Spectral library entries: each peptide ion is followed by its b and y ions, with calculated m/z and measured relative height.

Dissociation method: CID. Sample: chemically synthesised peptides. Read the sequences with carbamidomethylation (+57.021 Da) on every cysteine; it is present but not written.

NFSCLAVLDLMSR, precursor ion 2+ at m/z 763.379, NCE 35
262.151  180 y2,
349.151  10 b3,
393.191  130 y3,
417.231  110 y7++,
452.750  30 y8++,
506.276  140 y4,
509.181  30 b4,
589.307  50 y10++,
621.302  550 y5,
622.265  200 b5,
693.302  160 b6,
706.357  120 y12++,
734.387  1000 y6,
792.371  330 b7,
833.455  440 y7,
904.492  480 y8,
905.455  380 b8,
1017.576  180 y9,
1020.482  110 b9,
1133.566  90 b10,
1177.607  180 y10,
1264.639  600 y11,
1351.638  50 b12

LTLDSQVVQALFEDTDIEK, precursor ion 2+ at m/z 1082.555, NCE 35
389.239  30 y3,
443.250  40 b4,
504.266  60 y4,
530.282  10 b5,
605.314  110 y5,
658.341  50 b6,
704.354  10 y12++,
720.341  240 y6,
757.409  160 b7,
849.384  440 y7,
856.477  150 b8,
861.433  20 y15++,
918.947  10 y16++,
975.489  100 y17++,
984.536  160 b9,
996.452  1000 y8,
1055.573  240 b10,
1109.536  600 y9,
1168.657  240 b11,
1180.573  660 y10,
1308.632  680 y11,
1315.726  130 b12,
1407.700  870 y12,
1444.768  80 b13,
1506.769  290 y13,
1559.795  50 b14,
1634.827  50 y14,
1660.843  30 b15,
1721.859  90 y15,
1775.870  40 b16,
1836.886  30 y16,
1888.954  50 b17

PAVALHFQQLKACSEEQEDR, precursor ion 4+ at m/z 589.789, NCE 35
169.097  30 b2,
175.119  40 y1,
268.166  40 b3,
290.146  110 y2,
295.176  70 b6++,
339.203  40 b4,
368.711  40 b7++,
419.188  80 y3,
432.740  40 b8++,
435.587  20 b12+++,
452.287  40 b5,
488.931  30 b13+++,
496.769  60 b9++,
517.942  30 b14+++,
526.701  20 y8++,
547.247  110 y4,
553.311  40 b10++,
560.956  120 b15+++,
562.220  70 y9++,
603.970  20 b16+++,
617.359  20 b11++,
626.267  20 y10++,
635.623  110 y15+++,
646.656  60 b17+++,
652.877  20 b12++,
673.318  100 y16+++,
676.290  110 y5,
682.809  60 y11++,
689.670  50 b18+++,
696.997  130 y17+++,
728.013  60 b19+++,
730.020  1000 y18+++,
732.893  20 b13++,
736.414  10 b7,
746.838  110 y12++,
753.699  220 y19+++,
805.332  40 y6,
810.868  90 y13++,
840.930  30 b15++,
864.473  10 b8,
884.402  190 y14++,
892.364  70 y7,
905.451  50 b16++,
952.931  70 y15++,
969.481  30 b17++,
992.531  10 b9,
1009.473  20 y16++,
1044.992  10 y17++,
1052.395  30 y8,
1105.615  30 b10,
1123.432  40 y9

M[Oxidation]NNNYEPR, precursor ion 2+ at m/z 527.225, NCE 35
175.119  70 y1,
262.086  120 b2,
272.172  1000 y2,
376.129  80 b3,
396.685  10 y6++,
401.214  390 y3,
453.707  50 y7++,
490.171  130 b4,
564.278  180 y4,
653.235  190 b5,
678.321  230 y5,
782.277  320 b6,
792.363  280 y6,
879.330  20 b7,
906.406  40 y7

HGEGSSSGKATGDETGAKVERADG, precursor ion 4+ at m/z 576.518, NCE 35
195.088  50 b2,
274.127  20 y5++,
324.130  30 b3,
381.152  20 b4,
387.709  50 y7++,
414.186  20 b9++,
418.204  50 y4,
423.227  40 y8++,
435.541  30 y13+++,
449.704  160 b10++,
451.738  70 y9++,
468.184  60 b5,
469.223  30 y14+++,
486.875  40 b16+++,
492.902  10 y15+++,
500.228  60 b11++,
502.262  710 y10++,
510.554  10 b17+++,
528.739  20 b12++,
535.601  70 y16+++,
547.247  180 y5,
553.252  100 b18+++,
554.608  120 y17+++,
555.216  100 b6,
566.783  140 y11++,
583.618  20 y18+++,
586.252  130 b13++,
612.629  30 y19+++,
624.297  100 y12++,
629.289  20 b20+++,
641.640  60 y20+++,
642.248  130 b7,
646.315  340 y6,
650.774  100 b14++,
652.807  250 y13++,
660.647  180 y21+++,
681.323  110 b21+++,
699.269  190 b8,
701.297  60 b15++,
703.331  350 y14++,
703.661  490 y22+++,
722.668  1000 y23+++,
729.808  80 b16++,
738.850  860 y15++,
743.344  40 b23+++,
765.327  80 b17++,
774.410  130 y7,
802.897  50 y16++,
827.364  80 b9,
829.374  40 b18++,
831.408  70 y17++,
845.448  30 y8,
874.924  20 y18++,
898.401  10 b10,
902.469  60 y9,
918.440  20 y19++,
990.467  10 y21++,
1003.517  20 y10

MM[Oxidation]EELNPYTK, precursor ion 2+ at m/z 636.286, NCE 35
248.160  40 y2,
279.083  190 b2,
408.126  110 b3,
411.224  20 y3,
508.277  540 y4,
537.168  160 b4,
570.766  230 y9++,
622.320  400 y5,
650.252  70 b5,
735.404  300 y6,
764.295  240 b6,
864.446  230 y7,
993.489  1000 y8,
1024.411  40 b8,
1125.459  70 b9,
1140.524  70 y9

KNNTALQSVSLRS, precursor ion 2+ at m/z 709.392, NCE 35
243.145  53 b2,
262.151  64 y2,
321.682  32 b6++,
357.188  64 b3,
375.235  96 y3,
445.259  21 y8++,
458.236  32 b4,
462.267  575 y4,
522.278  32 b10++,
529.273  85 b5,
561.336  234 y5,
642.357  192 b6,
645.344  74 y12++,
648.367  1000 y6,
656.870  415 b12++,
770.416  128 b7,
776.426  894 y7,
857.448  53 b8,
889.510  947 y8,
956.516  213 b9,
960.547  776 y9,
1043.548  85 b10,
1061.595  372 y10,
1156.632  64 b11,
1175.638  500 y11,
1289.681  745 y12

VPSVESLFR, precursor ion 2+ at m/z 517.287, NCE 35
175.119  10 y1,
197.128  40 b2,
284.160  20 b3,
322.187  20 y2,
383.229  20 b4,
435.271  10 y3,
467.753  1000 y8++,
522.303  40 y4,
651.346  170 y5,
750.414  50 y6,
837.446  210 y7,
934.499  40 y8